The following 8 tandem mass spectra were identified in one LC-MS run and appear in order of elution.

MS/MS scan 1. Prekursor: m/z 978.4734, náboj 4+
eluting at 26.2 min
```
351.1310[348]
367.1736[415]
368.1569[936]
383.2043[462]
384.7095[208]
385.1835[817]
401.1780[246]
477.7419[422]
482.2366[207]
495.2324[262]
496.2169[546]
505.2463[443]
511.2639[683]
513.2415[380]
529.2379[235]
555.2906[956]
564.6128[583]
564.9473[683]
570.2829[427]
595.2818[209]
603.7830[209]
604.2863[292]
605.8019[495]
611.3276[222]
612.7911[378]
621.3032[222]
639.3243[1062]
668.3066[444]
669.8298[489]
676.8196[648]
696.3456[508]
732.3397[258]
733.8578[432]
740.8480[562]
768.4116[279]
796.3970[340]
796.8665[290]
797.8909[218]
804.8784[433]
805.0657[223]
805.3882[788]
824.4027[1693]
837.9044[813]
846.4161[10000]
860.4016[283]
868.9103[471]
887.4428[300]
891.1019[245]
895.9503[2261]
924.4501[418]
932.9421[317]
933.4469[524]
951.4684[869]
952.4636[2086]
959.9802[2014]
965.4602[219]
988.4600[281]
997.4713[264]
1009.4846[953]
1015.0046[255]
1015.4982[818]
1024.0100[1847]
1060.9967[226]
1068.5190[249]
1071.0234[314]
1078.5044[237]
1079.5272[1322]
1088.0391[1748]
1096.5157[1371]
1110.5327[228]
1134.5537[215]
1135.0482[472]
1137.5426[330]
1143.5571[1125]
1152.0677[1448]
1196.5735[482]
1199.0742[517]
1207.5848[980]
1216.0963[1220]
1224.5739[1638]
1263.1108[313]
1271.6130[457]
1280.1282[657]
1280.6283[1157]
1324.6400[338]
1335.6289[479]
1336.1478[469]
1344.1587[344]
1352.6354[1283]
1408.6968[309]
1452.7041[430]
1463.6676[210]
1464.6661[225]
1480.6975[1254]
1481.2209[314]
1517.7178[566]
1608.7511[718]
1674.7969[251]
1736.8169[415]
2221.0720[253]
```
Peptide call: RPEQQGQQGSQQQQQQQQVPQQQAGQGEGRPPADR [very strong, 99%]
Mods: none | Molecular formula: C156H252N60O59 | Mass error: +2.1 ppm | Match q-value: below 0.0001 | Source protein: SERPINE1 mRNA-binding protein 1 isoform X1 (serbp1a, F1Q5Q3)
Identified fragments:
846.42 → y16++
895.95 → y17++
952.46 → b8
959.98 → y18++
1024.01 → y19++
1088.04 → y20++
824.40 → b7
1224.57 → b11
1152.07 → y21++
1096.52 → b10
1079.53 → y20-NH3++
1352.64 → b12
1480.70 → b13
1216.10 → y22++
1280.63 → y23++ iso1
1143.56 → y21-NH3++
639.32 → b5
1207.58 → y22-NH3++
555.29 → y5
1009.48 → b9
951.47 → y18-NH3++
1015.50 → y19-NH3++
385.18 → internal QQQ
837.90 → y16-NH3++
1608.75 → b14
511.26 → b4
564.95 → y16+++ iso1
1280.13 → y23++
676.82 → b12++
564.61 → y16+++
740.85 → b13++
933.45 → b16++ iso1
696.35 → b6
605.80 → y12++
669.83 → y13++
1196.57 → a11
868.91 → b15++
383.20 → b3
1271.61 → y23-NH3++
668.31 → b12-NH3++
505.25 → b9++
804.88 → b14++
733.86 → y14++
1452.70 → a13
570.28 → y11++
477.74 → y9++
1736.82 → b15
513.24 → internal QQQQ
612.79 → b11++
1344.16 → y24++
1324.64 → a12
932.94 → b16++
887.44 → y17-NH3++
604.29 → b11-H2O++ iso1
860.40 → b15-NH3++
988.46 → b17-NH3++
768.41 → y7
732.34 → b13-NH3++
1015.00 → y19-H2O++
1674.80 → y16-NH3
1068.52 → a10
401.18 → internal QQGS
1078.50 → b10-H2O
1110.53 → b19++
1061.00 → b18++
1464.67 → b13-NH3 iso1
611.33 → a5
797.89 → y15++
1463.67 → b13-NH3
603.78 → b11-H2O++
384.71 → y7++
482.24 → internal PQQQ

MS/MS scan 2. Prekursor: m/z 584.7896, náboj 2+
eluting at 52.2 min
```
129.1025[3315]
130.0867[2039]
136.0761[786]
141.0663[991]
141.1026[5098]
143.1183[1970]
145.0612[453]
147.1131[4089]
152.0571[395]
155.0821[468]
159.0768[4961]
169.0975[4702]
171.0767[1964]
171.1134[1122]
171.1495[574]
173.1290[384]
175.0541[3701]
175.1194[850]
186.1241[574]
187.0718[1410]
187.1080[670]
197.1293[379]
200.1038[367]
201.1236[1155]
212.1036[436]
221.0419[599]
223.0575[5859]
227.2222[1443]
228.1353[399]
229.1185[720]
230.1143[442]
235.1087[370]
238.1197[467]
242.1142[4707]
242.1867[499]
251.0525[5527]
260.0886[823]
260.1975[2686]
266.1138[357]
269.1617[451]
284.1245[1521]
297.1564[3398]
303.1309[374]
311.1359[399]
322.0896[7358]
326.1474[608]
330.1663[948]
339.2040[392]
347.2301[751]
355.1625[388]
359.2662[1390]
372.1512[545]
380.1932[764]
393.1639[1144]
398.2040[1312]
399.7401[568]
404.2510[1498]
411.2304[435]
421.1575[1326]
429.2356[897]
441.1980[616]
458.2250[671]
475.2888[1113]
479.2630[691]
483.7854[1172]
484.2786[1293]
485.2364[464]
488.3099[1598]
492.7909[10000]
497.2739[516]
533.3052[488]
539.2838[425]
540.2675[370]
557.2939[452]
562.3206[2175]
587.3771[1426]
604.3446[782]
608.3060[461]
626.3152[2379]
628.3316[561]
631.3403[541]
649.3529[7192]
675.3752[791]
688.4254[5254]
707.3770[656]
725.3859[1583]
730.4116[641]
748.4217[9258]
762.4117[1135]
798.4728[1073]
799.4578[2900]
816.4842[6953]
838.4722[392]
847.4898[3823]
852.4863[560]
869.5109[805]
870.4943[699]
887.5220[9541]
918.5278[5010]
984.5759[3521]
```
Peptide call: TC[+45.9877]AVVSSAGSLK [strong, 90%]
Source protein: Beta-galactoside alpha-2,6-sialyltransferase 1 (st6gal1, F1QMH5)
Identified fragments:
748.42 → y8
322.09 → b3
649.35 → y7
223.06 → a2
251.05 → b2
918.53 → y10
147.11 → y1
847.49 → y9
129.10 → y1-H2O
260.20 → y2
562.32 → y6
130.09 → y1-NH3
404.25 → y4
421.16 → b4
393.16 → a4
475.29 → y5
347.23 → y3
730.41 → y8-H2O
631.34 → y7-H2O
242.19 → y2-H2O
303.13 → internal SSAG

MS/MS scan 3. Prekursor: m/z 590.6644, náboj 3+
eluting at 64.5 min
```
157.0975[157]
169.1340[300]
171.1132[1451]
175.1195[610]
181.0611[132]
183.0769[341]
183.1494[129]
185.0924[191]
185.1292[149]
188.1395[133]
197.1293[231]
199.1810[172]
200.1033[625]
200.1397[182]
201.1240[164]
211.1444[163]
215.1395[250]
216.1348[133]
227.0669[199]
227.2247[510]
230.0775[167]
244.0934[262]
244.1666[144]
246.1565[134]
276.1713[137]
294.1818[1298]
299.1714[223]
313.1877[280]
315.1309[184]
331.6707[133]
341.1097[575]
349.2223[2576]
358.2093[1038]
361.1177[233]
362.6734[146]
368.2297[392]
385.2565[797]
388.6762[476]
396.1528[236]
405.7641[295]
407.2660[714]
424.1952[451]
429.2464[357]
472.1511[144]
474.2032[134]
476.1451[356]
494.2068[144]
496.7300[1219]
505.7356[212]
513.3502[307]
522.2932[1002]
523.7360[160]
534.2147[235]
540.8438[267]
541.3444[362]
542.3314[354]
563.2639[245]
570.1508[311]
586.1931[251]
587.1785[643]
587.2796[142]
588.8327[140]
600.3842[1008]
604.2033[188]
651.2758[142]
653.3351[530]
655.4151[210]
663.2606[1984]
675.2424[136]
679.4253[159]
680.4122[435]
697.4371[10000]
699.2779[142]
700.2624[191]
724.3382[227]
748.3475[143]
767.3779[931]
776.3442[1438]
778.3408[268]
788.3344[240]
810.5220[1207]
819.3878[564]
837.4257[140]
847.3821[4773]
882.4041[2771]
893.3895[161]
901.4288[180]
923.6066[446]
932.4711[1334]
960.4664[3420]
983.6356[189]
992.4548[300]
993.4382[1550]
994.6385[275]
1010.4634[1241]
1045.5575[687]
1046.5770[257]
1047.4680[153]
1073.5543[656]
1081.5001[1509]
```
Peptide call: RVC[+45.9877]EEIAIIPSKPLR [strong, 90%]
Source protein: Small ribosomal subunit protein eS17 (rps17, Q6P6F0)
Identified fragments:
697.44 → y6
847.38 → b7
960.47 → b8
349.22 → y6++
663.26 → b5
776.34 → b6
932.47 → a8
810.52 → y7
600.38 → y5
385.26 → y3
1045.56 → a9
1073.55 → b9
175.12 → y1
819.39 → a7
388.68 → b6++
424.20 → b7++
923.61 → y8
680.41 → y6-NH3
368.23 → y3-NH3
513.35 → y4
405.76 → y7++
313.19 → internal PSK
994.64 → y9
534.21 → b4
185.09 → internal PS
211.14 → internal IP
679.43 → y6-H2O
157.10 → internal PS-CO
185.13 → internal IA
748.35 → a6
188.14 → internal SK-CO
216.13 → internal SK
183.15 → internal IP-CO
Likely co-fragmented peptide: VAQDNMDLFK, 2+, precursor 590.79. Ions: b2 171.11, y2 294.18, b3 299.17, y3 407.27, y4 522.29, y5 653.34, y6 767.38, y7 882.40, y8 1010.46, y9 1081.50

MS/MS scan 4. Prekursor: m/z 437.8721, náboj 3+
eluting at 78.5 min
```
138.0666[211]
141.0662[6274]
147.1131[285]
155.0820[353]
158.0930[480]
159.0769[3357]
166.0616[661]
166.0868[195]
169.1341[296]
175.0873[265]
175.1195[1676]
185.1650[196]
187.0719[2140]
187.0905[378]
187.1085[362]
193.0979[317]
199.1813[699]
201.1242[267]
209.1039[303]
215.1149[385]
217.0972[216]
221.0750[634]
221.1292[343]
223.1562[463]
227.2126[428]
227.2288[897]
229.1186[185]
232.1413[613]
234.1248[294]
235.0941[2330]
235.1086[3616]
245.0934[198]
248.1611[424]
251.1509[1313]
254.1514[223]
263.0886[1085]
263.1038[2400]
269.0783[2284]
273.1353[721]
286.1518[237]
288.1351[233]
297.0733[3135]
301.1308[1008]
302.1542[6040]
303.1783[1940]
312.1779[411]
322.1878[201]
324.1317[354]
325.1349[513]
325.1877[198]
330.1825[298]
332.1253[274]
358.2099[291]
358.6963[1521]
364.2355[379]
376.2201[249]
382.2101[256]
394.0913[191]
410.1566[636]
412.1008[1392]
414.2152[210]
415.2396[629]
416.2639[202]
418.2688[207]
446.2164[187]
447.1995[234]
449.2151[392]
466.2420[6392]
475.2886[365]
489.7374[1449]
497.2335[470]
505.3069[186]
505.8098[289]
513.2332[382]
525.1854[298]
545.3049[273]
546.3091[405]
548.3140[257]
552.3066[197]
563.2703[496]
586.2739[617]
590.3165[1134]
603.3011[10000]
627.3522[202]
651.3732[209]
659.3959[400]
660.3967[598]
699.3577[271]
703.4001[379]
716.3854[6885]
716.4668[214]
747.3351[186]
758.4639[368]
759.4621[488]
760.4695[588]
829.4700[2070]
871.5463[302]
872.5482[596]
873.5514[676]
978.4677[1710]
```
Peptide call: ADFC[+45.9877]IIHYAGR [strong, 90%]
Source protein: Myosin-10 isoform X1 (myh10, A0A8M3BA62)
Identified fragments:
603.30 → y5
716.39 → y6
466.24 → y4
302.15 → y5++
235.11 → internal YA
159.08 → a2
297.07 → internal FC[+45.9877]
263.10 → internal DF
235.09 → internal C[+45.9877]I-CO
269.08 → internal FC[+45.9877]-CO
187.07 → b2
829.47 → y7
303.18 → y3
978.47 → y8
175.12 → y1
358.70 → y6++
489.74 → y8++
412.10 → internal DFC[+45.9877]
251.15 → internal IH
263.09 → internal C[+45.9877]I
301.13 → internal HY
273.14 → internal HY-CO
410.16 → internal FC[+45.9877]I
415.24 → y7++
586.27 → y5-NH3
232.14 → y2
563.27 → y9++
158.09 → y1-NH3
223.16 → internal IH-CO
449.22 → y4-NH3
215.11 → y2-NH3
513.23 → internal C[+45.9877]IIH
364.24 → internal IIH
525.19 → internal DFC[+45.9877]I
699.36 → y6-NH3
286.15 → y3-NH3
414.22 → internal IHY

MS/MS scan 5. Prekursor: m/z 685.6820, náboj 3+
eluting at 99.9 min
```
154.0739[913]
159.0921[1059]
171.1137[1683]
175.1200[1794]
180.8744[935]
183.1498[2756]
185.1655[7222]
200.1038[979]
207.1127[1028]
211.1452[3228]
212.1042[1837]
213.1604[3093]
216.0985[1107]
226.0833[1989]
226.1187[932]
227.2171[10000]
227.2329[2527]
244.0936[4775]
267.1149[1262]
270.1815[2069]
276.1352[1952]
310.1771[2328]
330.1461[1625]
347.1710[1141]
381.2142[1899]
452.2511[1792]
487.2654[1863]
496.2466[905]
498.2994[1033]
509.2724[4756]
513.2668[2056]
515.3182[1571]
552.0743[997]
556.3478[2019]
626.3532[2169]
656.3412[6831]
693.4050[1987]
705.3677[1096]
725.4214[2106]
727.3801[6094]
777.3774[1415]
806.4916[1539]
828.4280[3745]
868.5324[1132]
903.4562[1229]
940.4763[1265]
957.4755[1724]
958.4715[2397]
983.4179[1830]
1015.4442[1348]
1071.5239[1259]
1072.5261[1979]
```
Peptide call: IVGLDQVAGMNETAFGAAYK [very strong, 99%]
Mods: none | Molecular formula: C91H143N23O29S | Mass error: +4.8 ppm | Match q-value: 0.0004 | Source protein: Myosin-10 isoform X1 (myh10, A0A8M3BA62)
Identified fragments:
185.17 → a2
656.34 → y6
727.38 → y7
244.09 → internal DQ
509.27 → y5
828.43 → y8
213.16 → b2
310.18 → y2
626.35 → b6
725.42 → b7
270.18 → b3
276.14 → internal AFG
381.21 → y3
452.25 → y4
957.48 → y9
171.11 → internal GL
1071.52 → y10
347.17 → internal AFGA
216.10 → internal DQ-CO
200.10 → internal GAA

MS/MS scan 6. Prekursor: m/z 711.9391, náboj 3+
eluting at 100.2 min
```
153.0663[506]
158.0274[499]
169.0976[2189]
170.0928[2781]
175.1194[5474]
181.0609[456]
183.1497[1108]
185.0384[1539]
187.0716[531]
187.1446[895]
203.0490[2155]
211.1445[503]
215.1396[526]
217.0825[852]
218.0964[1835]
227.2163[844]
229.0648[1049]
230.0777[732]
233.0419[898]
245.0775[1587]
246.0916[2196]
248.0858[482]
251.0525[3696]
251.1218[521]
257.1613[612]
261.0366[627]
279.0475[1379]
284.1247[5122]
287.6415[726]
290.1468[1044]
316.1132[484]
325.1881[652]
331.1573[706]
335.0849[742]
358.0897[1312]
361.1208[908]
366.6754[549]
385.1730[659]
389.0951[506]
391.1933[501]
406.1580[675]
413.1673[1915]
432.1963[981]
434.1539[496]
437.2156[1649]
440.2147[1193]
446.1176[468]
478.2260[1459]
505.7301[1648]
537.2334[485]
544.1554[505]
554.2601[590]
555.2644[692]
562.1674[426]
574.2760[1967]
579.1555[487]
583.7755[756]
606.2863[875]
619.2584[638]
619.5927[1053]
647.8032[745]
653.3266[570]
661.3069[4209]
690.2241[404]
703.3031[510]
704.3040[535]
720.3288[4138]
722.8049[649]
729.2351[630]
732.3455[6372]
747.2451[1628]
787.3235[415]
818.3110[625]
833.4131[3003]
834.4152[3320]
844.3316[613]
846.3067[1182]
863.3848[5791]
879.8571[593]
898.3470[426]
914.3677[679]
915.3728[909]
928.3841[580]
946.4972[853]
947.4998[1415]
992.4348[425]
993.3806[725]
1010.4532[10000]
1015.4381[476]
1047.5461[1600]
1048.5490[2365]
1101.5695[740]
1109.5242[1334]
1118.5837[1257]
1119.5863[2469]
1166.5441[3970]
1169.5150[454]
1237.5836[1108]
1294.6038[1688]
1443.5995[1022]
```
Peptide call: EC[+45.9877]PADEC[+45.9877]GAGVFMASHFDR [strong, 90%]
Source protein: Ubiquitin-ribosomal protein eS31 fusion protein (rps27a, Q7SXA3)
Identified fragments:
1010.45 → y8
732.35 → y6
863.38 → y7
175.12 → y1
284.12 → internal PAD
661.31 → y5
1166.54 → y10
251.05 → a2
169.10 → internal PA
574.28 → y4
413.17 → internal PADE
1294.60 → y12
437.22 → y3
505.73 → y8++
245.08 → internal DE
279.05 → b2
1109.52 → y9
358.09 → b3-H2O
1237.58 → y11
619.59 → y17+++ iso1
290.15 → y2
1443.60 → y13
432.20 → y7++
217.08 → internal DE-CO
583.78 → y10++
647.80 → y12++
335.08 → internal C[+45.9877]GAG
287.64 → y4++
331.16 → y5++
555.26 → y9++
619.26 → y17+++
261.04 → b2-H2O
844.33 → y15++
879.86 → y16++
928.38 → y17++
366.68 → y6++
187.07 → internal AD
544.16 → b5-H2O
316.11 → internal ADE
562.17 → b5
992.43 → y8-H2O
Likely co-fragmented peptide: NMDPLNDNVATLLNQSTDR, 3+, precursor 711.01. Ions: b2 246.09, b3 361.12, y3 391.19, y4 478.23, y5 606.29, y6 720.33, y7 833.41, b8 914.37, y8 946.50, y9 1047.55, y10 1118.58

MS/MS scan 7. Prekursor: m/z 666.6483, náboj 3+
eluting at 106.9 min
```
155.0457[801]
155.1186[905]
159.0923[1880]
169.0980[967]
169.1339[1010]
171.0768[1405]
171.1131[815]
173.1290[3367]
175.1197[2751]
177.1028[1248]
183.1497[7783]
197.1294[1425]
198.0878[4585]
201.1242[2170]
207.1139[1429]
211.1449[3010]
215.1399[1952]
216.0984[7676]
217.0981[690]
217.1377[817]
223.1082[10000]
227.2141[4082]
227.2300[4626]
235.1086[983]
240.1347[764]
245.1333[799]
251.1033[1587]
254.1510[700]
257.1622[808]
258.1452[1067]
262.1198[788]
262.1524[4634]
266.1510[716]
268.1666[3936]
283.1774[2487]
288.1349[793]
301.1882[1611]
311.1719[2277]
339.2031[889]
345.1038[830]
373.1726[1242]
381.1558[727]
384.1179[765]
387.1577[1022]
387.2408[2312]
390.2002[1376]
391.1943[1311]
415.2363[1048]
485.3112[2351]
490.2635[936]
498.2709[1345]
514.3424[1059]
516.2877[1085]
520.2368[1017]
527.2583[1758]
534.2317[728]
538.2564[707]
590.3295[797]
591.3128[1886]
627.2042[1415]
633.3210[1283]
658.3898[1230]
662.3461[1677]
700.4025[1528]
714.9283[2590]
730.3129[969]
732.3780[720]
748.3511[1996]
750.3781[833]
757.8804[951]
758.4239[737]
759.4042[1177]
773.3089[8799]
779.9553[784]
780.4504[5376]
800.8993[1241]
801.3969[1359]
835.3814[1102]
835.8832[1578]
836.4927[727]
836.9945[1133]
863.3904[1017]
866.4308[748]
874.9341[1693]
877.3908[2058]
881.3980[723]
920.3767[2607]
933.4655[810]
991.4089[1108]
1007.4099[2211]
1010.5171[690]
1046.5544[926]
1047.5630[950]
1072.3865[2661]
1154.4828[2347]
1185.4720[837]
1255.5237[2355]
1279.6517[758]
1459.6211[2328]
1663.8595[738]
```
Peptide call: GASLPLGFTFSFPC[+45.9877]HQDK [strong, 90%]
Source protein: Hexokinase-2 (hk2, Q7ZVL7)
Identified fragments:
773.31 → y6
216.10 → b3
198.09 → b3-H2O
268.17 → internal PLG
920.38 → y7
1255.52 → y10
1154.48 → y9
1459.62 → y12
311.17 → b4-H2O
1007.41 → y8
527.26 → y4
835.88 → y14++ iso1
627.20 → internal PC[+45.9877]HQD
390.20 → y3
373.17 → y3-NH3
835.38 → y14++
415.24 → internal PLGF
387.16 → y6++
730.31 → y12++
384.12 → internal PC[+45.9877]H
381.16 → internal HQD

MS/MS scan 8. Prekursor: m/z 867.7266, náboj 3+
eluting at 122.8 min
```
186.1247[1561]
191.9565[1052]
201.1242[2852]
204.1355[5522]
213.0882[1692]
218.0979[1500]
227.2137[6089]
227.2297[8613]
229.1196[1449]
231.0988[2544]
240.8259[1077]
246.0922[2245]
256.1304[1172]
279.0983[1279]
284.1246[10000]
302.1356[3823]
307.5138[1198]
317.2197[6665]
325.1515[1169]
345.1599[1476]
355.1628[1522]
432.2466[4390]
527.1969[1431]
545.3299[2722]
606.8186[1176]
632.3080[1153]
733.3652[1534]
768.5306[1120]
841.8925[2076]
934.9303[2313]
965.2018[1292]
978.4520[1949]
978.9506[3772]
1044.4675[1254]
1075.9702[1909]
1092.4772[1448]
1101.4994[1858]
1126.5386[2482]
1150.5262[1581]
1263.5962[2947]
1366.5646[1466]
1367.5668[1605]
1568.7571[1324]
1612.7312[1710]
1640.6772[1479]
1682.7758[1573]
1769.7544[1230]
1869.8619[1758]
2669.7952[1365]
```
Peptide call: ATEVNMSWASFNHGDC[+45.9877]FILDLGK [strong, 90%]
Source protein: Macrophage-capping protein (scinla, A0JMJ1)
Identified fragments:
284.12 → b3-H2O
317.22 → y3
204.14 → y2
432.25 → y4
302.14 → b3
978.95 → y17++ iso1
1263.60 → y11
201.12 → internal EV-CO
545.33 → y5
231.10 → internal TE
1126.54 → y10
934.93 → y16++
246.09 → internal NM
841.89 → y15++
978.45 → y17++
213.09 → internal TE-H2O
1150.53 → y20++
1682.78 → y15
186.12 → y2-H2O
218.10 → internal NM-CO
345.16 → internal VNM
229.12 → internal EV
1092.48 → y19-NH3++
632.31 → y11++

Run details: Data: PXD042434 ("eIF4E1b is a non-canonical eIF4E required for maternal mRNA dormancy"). The sample was obtained from Danio rerio. Cleavage enzyme: trypsin. Fragmentation = HCD.